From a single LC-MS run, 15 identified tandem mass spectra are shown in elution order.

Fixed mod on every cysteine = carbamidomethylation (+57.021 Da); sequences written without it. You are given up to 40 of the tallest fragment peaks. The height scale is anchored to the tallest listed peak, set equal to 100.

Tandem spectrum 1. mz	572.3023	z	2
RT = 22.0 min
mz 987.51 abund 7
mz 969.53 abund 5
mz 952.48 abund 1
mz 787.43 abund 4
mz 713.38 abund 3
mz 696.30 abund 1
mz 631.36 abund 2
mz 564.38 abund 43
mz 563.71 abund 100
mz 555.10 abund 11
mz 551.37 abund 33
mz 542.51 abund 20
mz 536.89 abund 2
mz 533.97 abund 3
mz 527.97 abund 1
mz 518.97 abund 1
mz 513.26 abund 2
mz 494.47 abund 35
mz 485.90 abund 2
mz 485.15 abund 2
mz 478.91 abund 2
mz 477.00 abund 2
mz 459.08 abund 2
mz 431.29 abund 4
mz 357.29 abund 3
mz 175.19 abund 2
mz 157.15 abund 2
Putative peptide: RAERAEQQR (near certain)
Modified residues: none | Measured neutral mass: 1142.590 Da
Ions assigned:
  175.19 y1
  431.29 y3
  631.36 y5
  787.43 y6
  987.51 y8
  494.47 y8++
  357.29 b3
  513.26 b4
  713.38 b6
  157.15 y1-H2O
  952.48 b8-NH3
  563.71 prec-H2O++

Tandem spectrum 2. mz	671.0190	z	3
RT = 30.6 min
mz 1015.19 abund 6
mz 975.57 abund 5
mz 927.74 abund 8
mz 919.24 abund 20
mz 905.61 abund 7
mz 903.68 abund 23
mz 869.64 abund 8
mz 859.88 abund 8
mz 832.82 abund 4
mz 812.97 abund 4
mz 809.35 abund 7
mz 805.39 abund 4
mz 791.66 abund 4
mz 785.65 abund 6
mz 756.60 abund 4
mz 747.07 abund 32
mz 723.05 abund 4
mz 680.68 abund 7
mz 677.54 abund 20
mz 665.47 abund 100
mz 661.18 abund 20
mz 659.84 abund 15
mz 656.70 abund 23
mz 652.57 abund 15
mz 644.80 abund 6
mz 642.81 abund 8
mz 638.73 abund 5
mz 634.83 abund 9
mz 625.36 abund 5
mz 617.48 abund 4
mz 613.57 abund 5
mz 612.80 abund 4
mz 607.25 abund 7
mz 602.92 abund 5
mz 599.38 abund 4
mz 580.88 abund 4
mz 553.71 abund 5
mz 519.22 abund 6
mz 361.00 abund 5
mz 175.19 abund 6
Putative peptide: STSSRPTSQSPSRHIQVR (very likely)
Modified residues: none | Species: Pogona vitticeps | Measured neutral mass: 2010.035 Da
Ions assigned:
  175.19 y1
  652.57 y5
  747.07 y13++
  519.22 b5
  680.68 b13++
  805.39 b15++
  869.64 b16++
  919.24 b17++
  975.57 y8-NH3
  599.38 b6-NH3
  665.47 prec-H2O+++

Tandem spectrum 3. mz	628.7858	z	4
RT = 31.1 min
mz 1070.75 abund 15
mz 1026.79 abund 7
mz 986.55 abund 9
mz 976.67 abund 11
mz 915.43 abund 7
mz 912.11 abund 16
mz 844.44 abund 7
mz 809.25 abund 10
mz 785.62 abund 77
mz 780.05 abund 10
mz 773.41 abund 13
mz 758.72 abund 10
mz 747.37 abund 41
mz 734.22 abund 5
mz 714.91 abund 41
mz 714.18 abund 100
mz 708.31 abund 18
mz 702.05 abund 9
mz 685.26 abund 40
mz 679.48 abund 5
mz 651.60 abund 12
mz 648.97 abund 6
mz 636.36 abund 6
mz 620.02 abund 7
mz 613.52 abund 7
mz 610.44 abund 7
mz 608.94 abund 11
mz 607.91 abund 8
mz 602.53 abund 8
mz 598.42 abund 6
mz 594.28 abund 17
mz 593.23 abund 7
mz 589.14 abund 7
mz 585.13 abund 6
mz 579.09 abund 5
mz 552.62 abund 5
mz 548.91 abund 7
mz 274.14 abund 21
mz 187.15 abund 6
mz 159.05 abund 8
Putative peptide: SADVSTEGETRQHQAAAHSNMER (near certain)
Modified residues: none | Species: Pogona vitticeps | Measured neutral mass: 2511.114 Da
Ions assigned:
  636.36 y5
  773.41 y6
  844.44 y7
  915.43 y8
  986.55 y9
  912.11 y16++
  976.67 y17++
  651.60 y17+++
  685.26 y18+++
  1070.75 y19++
  714.18 y19+++
  785.62 y21+++
  809.25 y22+++
  159.05 b2
  274.14 b3
  187.15 b4++
  747.37 b8

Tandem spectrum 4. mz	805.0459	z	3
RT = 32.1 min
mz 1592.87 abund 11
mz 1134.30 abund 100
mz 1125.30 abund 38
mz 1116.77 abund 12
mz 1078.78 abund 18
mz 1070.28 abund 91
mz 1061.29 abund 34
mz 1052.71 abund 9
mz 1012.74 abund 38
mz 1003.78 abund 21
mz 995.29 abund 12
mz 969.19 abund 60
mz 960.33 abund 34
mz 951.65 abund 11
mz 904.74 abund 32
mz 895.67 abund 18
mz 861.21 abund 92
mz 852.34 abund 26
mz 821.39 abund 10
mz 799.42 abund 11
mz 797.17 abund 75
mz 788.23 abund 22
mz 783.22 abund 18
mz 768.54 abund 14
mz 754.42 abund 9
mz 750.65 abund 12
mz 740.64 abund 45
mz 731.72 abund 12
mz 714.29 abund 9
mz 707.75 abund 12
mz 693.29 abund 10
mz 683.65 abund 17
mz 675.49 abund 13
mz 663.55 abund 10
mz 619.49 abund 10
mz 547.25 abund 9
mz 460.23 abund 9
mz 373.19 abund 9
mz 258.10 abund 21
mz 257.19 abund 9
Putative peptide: SLKSKHSPNEEQNIQSESDQQ (near certain)
Modified residues: none | Species: Pogona vitticeps | Measured neutral mass: 2412.116 Da
Ions assigned:
  693.29 y6
  821.39 y7
  768.54 b7
  619.49 b11++
  683.65 b12++
  740.64 b13++
  1592.87 b14
  797.17 b14++
  861.21 b15++
  904.74 b16++
  969.19 b17++
  1012.74 b18++
  1070.28 b19++
  1134.30 b20++
  257.19 y2-H2O
  258.10 y2-NH3
  373.19 y3-NH3
  460.23 y4-NH3
  895.67 b16-H2O++
  1003.78 b18-H2O++
  1061.29 b19-H2O++
  1125.30 b20-H2O++
  731.72 b13-H2O++ or b13-NH3++
  852.34 b15-H2O++ or b15-NH3++
  960.33 b17-H2O++ or b17-NH3++
  799.42 prec-H2O+++

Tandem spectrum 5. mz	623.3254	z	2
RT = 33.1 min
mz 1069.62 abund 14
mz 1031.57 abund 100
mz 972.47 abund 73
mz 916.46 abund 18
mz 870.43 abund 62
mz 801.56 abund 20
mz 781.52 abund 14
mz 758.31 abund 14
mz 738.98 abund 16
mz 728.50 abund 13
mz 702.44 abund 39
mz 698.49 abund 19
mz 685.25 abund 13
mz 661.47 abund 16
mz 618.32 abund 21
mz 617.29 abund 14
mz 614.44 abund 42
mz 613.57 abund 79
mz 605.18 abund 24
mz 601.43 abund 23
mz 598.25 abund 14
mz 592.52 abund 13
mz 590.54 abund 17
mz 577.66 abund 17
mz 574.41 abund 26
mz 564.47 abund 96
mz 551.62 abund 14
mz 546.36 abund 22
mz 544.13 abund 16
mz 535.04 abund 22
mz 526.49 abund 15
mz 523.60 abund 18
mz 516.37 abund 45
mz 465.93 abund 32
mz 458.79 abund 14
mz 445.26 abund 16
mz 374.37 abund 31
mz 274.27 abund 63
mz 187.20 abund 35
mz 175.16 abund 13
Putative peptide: TIDDVQKGDVR (near certain)
Modified residues: none | Species: Pogona vitticeps | Measured neutral mass: 1244.636 Da
Ions assigned:
  175.16 y1
  274.27 y2
  574.41 y5
  702.44 y6
  801.56 y7
  916.46 y8
  458.79 y8++
  1031.57 y9
  516.37 y9++
  445.26 b4
  972.47 b9
  187.20 a2

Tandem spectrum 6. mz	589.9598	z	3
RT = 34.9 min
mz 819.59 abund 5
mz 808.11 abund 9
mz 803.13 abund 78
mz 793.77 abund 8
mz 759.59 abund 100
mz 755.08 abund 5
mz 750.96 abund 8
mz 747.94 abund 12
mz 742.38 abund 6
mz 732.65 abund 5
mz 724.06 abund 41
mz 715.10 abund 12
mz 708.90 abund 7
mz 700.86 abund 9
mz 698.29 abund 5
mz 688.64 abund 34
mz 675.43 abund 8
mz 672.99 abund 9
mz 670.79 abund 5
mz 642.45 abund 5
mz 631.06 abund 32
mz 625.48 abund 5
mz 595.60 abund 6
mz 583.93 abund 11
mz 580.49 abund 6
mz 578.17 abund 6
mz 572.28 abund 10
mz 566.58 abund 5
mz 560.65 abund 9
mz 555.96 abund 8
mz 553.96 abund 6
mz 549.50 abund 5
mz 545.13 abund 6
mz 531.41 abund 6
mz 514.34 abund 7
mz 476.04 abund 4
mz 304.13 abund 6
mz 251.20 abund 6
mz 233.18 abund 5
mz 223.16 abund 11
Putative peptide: YSAADAQVTADESKRR (near certain)
Modified residues: none | Species: Pogona vitticeps | Measured neutral mass: 1766.858 Da
Ions assigned:
  675.43 y5
  531.41 y9++
  595.60 y10++
  631.06 y11++
  688.64 y12++
  724.06 y13++
  759.59 y14++
  803.13 y15++
  251.20 b2
  715.10 y13-H2O++
  233.18 b2-H2O
  304.13 b3-H2O
  223.16 a2
  583.93 prec-H2O+++

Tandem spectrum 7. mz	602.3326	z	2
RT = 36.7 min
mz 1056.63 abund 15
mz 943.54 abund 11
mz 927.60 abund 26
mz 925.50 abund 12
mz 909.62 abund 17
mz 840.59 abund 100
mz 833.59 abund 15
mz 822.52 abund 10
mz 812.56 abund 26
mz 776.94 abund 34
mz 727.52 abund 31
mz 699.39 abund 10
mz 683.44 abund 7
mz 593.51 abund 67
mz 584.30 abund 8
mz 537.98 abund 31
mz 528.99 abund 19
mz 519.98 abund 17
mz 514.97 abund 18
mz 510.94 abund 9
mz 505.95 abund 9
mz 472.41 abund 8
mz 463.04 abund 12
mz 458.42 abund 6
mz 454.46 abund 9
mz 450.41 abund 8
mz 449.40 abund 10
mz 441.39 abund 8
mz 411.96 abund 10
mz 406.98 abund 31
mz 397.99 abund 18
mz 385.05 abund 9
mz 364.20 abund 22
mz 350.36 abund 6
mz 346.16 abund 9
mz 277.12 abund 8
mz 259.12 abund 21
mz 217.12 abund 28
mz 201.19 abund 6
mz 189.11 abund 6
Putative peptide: EVRKTIISEE (near certain)
Modified residues: none | Species: Pogona vitticeps | Measured neutral mass: 1202.651 Da
Ions assigned:
  277.12 y2
  364.20 y3
  537.98 y9++
  727.52 b6
  840.59 b7
  927.60 b8
  1056.63 b9
  259.12 y2-H2O
  346.16 y3-H2O
  822.52 b7-H2O
  909.62 b8-H2O
  201.19 a2
  812.56 a7
  528.99 b9++ or y9-H2O++
  593.51 prec-H2O++

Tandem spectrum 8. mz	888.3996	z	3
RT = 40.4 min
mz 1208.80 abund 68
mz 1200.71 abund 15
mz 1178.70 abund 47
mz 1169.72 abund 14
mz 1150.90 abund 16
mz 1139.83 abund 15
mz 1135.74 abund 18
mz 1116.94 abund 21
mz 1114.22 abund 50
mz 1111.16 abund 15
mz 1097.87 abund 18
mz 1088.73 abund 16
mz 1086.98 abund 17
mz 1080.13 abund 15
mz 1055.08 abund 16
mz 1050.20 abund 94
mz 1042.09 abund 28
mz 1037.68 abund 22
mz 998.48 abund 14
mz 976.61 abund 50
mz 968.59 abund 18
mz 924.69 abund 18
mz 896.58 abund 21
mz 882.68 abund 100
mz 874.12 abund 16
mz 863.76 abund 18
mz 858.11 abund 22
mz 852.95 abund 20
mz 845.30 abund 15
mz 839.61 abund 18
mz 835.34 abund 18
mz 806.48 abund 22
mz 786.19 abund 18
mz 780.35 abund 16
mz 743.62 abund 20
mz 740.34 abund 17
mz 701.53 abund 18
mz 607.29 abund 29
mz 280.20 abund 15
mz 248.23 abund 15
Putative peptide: CFEKFCANTCAECRKPIGADTK (very likely)
Modified residues: only the fixed ones | Species: Pogona vitticeps | Measured neutral mass: 2662.177 Da
Ions assigned:
  248.23 y2
  701.53 y7
  896.58 y16++
  976.61 y17++
  1050.20 y18++
  1114.22 y19++
  1178.70 y20++
  786.19 y20+++
  835.34 y21+++
  1086.98 b17++
  1150.90 b19++
  1208.80 b20++
  968.59 y9-NH3
  1169.72 y20-H2O++
  280.20 a2
  882.68 prec-H2O+++

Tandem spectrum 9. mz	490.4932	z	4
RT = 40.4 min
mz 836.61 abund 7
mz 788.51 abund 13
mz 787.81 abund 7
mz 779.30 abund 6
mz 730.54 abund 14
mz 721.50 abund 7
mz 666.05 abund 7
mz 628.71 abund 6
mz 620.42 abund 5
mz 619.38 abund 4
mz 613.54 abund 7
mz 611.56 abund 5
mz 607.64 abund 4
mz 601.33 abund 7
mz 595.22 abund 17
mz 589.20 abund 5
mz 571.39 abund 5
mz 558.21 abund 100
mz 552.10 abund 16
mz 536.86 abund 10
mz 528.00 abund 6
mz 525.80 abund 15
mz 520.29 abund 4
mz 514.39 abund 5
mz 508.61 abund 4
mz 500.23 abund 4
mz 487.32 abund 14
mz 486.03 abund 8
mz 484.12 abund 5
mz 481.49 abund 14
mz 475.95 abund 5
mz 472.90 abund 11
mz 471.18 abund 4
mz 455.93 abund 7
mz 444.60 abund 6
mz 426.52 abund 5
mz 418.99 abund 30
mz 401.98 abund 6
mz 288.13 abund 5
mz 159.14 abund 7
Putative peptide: TGEPDEEEGTLRNSIRR (near certain)
Modified residues: none | Species: Pogona vitticeps | Measured neutral mass: 1957.944 Da
Ions assigned:
  536.86 y9++
  666.05 y11++
  730.54 y12++
  487.32 y12+++
  787.81 y13++
  525.80 y13+++
  836.61 y14++
  558.21 y14+++
  159.14 b2
  288.13 b3
  500.23 b5
  472.90 b9++
  481.49 y12-H2O+++
  552.10 y14-H2O+++
  486.03 prec-H2O++++

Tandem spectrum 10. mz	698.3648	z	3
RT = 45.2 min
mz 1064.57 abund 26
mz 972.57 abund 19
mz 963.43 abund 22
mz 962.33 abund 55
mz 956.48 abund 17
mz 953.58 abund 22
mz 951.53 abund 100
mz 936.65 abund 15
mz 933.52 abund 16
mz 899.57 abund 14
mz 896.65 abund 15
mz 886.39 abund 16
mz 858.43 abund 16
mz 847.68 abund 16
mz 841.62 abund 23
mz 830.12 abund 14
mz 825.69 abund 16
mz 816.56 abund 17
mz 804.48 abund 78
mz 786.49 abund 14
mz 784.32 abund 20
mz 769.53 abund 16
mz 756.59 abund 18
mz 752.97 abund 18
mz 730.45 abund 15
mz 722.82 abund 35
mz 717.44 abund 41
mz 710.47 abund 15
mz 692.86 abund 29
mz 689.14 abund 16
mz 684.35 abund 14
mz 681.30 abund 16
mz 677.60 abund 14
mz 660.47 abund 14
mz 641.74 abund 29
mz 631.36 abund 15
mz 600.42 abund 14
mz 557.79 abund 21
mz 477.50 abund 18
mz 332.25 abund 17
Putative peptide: AVNQDKKNMLFSGTNIGAGK (very likely)
Modified residues: none | Species: Pogona vitticeps | Measured neutral mass: 2092.073 Da
Ions assigned:
  332.25 y4
  660.47 y7
  717.44 y8
  804.48 y9
  951.53 y10
  1064.57 y11
  962.33 y18++
  689.14 b12++
  786.49 y9-H2O
  933.52 y10-H2O
  936.65 b18-H2O++

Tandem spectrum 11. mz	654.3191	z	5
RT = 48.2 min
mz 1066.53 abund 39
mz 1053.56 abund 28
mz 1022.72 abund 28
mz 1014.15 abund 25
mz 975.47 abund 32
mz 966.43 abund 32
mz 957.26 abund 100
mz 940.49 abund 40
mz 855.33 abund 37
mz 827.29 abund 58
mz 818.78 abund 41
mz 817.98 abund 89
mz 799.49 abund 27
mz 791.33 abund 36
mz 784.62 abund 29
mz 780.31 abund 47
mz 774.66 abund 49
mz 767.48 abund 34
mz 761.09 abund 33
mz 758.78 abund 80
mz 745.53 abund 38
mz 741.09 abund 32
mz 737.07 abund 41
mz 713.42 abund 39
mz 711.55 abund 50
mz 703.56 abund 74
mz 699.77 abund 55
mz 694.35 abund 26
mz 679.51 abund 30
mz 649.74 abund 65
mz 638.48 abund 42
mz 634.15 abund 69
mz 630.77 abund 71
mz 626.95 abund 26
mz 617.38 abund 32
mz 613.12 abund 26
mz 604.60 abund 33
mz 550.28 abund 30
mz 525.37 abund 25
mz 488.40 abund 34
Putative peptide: YKPANNQIECHPYLTQEKLINYCQSR (very likely)
Modified residues: only the fixed ones | Species: Pogona vitticeps | Measured neutral mass: 3266.559 Da
Ions assigned:
  550.28 y4
  713.42 y5
  940.49 y7
  1053.56 y8
  957.26 y15++
  638.48 y15+++
  799.49 b7-NH3 or b13-H2O++
  827.29 y6 or y13++

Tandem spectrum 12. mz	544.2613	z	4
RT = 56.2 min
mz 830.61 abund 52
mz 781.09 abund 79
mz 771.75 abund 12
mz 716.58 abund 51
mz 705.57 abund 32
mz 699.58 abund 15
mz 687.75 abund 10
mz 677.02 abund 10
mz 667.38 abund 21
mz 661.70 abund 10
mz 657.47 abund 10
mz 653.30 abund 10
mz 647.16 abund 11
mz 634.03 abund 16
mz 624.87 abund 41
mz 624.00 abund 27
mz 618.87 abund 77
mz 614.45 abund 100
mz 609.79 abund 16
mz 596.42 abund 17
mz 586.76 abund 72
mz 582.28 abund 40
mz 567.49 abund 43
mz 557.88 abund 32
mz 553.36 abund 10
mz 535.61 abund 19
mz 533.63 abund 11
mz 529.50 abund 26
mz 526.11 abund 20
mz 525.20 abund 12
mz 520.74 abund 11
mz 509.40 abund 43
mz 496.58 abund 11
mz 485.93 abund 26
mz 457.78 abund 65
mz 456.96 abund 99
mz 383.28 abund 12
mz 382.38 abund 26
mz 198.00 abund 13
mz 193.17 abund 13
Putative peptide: GYFFVEGQLYCEAHARAR (very likely)
Modified residues: only the fixed ones | Species: Pogona vitticeps | Measured neutral mass: 2173.016 Da
Ions assigned:
  485.93 y8++
  567.49 y9++
  624.00 y10++
  687.75 y11++
  716.58 y12++
  781.09 y13++
  830.61 y14++
  614.45 b5
  193.17 a2

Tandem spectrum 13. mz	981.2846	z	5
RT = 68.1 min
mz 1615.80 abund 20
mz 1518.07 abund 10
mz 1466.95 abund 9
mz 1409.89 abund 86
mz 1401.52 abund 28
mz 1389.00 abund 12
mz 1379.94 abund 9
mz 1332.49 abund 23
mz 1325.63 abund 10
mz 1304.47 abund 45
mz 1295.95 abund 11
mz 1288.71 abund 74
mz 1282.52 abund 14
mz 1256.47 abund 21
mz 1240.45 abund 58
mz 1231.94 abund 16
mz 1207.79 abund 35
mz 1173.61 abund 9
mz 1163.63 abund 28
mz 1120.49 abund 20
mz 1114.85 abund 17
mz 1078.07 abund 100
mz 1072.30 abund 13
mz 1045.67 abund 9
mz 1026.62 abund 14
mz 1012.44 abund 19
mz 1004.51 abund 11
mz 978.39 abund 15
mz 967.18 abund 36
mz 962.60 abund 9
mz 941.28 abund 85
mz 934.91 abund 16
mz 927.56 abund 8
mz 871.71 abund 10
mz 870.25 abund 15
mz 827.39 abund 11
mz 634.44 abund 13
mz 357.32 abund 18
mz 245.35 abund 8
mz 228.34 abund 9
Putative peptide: LNEIDYYEPFMEEPVTIPDKPNSEEEIVQFLEEHRRPTLR (very likely)
Modified residues: none | Species: Pogona vitticeps | Measured neutral mass: 4901.387 Da
Ions assigned:
  1026.62 y16++
  1240.45 y20++
  827.39 y20+++
  1304.47 y21++
  1409.89 y23++
  1466.95 y24++
  978.39 y24+++
  1615.80 y27++
  1163.63 y29+++
  228.34 b2
  357.32 b3
  1120.49 b9-NH3 or y28+++
  1288.71 y32+++ or y10-H2O

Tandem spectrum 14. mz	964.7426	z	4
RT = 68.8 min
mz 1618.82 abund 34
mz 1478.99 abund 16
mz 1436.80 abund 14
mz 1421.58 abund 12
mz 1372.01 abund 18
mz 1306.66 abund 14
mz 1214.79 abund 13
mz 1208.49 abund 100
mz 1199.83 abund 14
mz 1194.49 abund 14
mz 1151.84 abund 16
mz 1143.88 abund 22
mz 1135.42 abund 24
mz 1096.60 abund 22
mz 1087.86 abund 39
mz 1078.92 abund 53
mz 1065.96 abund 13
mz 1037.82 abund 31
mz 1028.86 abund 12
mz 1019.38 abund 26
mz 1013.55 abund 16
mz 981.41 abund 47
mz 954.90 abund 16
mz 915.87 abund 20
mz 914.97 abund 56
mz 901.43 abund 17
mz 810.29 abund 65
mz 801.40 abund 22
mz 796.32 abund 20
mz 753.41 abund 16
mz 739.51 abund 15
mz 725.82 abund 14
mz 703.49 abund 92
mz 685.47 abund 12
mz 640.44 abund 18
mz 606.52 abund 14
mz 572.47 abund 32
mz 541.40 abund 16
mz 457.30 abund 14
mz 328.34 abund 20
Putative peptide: SFNRTPKGWTSENIPIMITIQPTEVNVVPETEDL (very likely)
Modified residues: none | Species: Pogona vitticeps | Measured neutral mass: 3854.941 Da
Ions assigned:
  901.43 y8
  753.41 b13++
  1618.82 b14
  810.29 b14++
  1087.86 b19++
  725.82 b19+++
  1208.49 b21++
  1372.01 b24++
  1421.58 b25++
  1096.60 y10-H2O
  1135.42 b20-H2O++
  606.52 y5 or b5
  685.47 b6-H2O or y6-H2O
  703.49 y6 or b6
  914.97 b24+++ or b16++

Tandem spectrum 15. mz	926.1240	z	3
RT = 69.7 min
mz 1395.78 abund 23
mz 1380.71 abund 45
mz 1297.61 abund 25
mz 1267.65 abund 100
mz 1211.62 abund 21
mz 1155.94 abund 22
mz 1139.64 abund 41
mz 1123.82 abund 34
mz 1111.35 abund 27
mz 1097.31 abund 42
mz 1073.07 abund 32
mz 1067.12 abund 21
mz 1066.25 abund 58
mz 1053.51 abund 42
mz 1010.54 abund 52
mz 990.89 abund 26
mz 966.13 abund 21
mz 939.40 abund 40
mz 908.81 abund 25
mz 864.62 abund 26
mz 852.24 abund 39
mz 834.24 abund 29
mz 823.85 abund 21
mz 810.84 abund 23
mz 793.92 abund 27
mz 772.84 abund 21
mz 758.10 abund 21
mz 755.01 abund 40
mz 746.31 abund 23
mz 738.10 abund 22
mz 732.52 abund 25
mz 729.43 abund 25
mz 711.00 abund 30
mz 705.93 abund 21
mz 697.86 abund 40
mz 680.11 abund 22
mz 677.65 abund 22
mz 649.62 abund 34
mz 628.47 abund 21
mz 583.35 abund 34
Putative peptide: GQRGAIPEDEPFVLGAEASNFLSESR (very likely)
Modified residues: none | Species: Pogona vitticeps | Measured neutral mass: 2775.350 Da
Ions assigned:
  852.24 y7
  939.40 y8
  1010.54 y9
  1139.64 y10
  1267.65 y12
  1380.71 y13
  1097.31 y20++
  864.62 y24+++
  583.35 b6
  1053.51 b10
  1297.61 b12
  649.62 b12++
  746.31 b14-H2O++

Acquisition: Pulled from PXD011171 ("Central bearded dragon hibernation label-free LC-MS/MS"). Sample: Pogona vitticeps. Digestion: trypsin. Spectra from Orbitrap Fusion Lumos. The fragment scans are low resolution (about ±0.5 m/z).